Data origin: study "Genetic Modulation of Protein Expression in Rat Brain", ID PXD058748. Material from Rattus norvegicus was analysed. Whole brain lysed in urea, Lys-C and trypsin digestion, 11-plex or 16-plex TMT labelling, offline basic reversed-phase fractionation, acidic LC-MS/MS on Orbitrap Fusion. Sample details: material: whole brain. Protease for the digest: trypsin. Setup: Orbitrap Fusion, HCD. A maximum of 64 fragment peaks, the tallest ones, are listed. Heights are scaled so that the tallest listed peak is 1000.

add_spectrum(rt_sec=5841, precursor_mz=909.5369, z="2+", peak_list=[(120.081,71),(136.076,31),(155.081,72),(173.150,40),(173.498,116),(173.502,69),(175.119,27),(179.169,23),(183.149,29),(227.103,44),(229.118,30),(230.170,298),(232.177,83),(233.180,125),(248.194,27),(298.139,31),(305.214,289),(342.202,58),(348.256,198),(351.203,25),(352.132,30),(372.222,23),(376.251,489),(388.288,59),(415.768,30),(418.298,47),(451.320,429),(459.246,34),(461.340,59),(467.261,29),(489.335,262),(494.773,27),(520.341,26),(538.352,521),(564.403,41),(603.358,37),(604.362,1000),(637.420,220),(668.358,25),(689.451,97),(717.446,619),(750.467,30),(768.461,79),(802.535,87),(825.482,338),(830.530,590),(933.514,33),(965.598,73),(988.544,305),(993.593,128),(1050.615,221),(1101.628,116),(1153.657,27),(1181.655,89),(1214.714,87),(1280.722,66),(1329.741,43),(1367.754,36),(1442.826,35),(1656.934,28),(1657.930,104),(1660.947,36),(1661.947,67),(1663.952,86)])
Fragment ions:
ion	m/z
immonium Y	136.076
internal-LD	229.118
intact tag	305.214
internal-LDL	342.202
a1	348.256
internal-YGM	352.132
b1	376.251
y1	451.320
a2	461.340
b2	489.335
y6(2+)	494.773
y2-H2O	520.341
y2	538.352
b3	604.362
y3	637.420
a4	689.451
b4	717.446
y4	768.461
a5	802.535
y5	825.482
b5	830.530
a6	965.598
y6	988.544
b6	993.593
b7	1050.615
y7	1101.628
a8	1153.657
b8	1181.655
y8	1214.714
b9	1280.722
y9	1329.741
b10	1367.754
y10	1442.826
Assignment: (+304.21)-ALDLLYGMVSK(+304.21) (99%)
PTMs: a TMTpro tag on the N-terminus and a TMTpro tag on K11 | Formula: C71[13C]14H142N14[15N]4O22S | Calculated monoisotopic mass: 1817.0618 Da | From protein: AP-3 complex subunit delta-1 (Ap3d1, F7F0K5) | Observed mass: 1817.059 Da